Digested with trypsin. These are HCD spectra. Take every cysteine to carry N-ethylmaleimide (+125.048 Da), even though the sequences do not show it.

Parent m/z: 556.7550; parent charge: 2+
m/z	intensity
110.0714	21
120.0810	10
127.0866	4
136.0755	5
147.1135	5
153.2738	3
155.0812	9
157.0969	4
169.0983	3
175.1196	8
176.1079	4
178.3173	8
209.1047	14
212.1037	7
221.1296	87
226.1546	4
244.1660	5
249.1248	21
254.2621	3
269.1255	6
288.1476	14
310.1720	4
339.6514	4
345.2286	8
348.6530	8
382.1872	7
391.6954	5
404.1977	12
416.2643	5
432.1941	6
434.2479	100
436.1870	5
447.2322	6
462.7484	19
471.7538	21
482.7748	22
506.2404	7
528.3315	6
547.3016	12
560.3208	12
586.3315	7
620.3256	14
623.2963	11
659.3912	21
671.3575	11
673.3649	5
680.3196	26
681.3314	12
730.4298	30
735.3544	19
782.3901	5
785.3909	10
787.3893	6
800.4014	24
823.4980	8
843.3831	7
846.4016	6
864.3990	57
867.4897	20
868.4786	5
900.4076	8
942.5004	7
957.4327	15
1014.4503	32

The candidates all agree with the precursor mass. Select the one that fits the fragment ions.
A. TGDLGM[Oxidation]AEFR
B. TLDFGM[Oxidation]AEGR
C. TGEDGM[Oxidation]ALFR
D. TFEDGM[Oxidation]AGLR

Candidate D, TFEDGM[Oxidation]AGLR. Matched b and y ions per candidate: 2 for A, 2 for B, 2 for C and 8 for D.

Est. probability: 0.99
Annotation: 120.0810 is immonium F, 175.1196 is y1, 221.1296 is a2, 249.1248 is b2, 345.2286 is y3, 416.2643 is y4, 506.2404 is y9 2+, 620.3256 is y6, 671.3575 is y7-CH4SO, 735.3544 is y7, 800.4014 is y8-CH4SO, 846.4016 is y8-H2O, 864.3990 is y8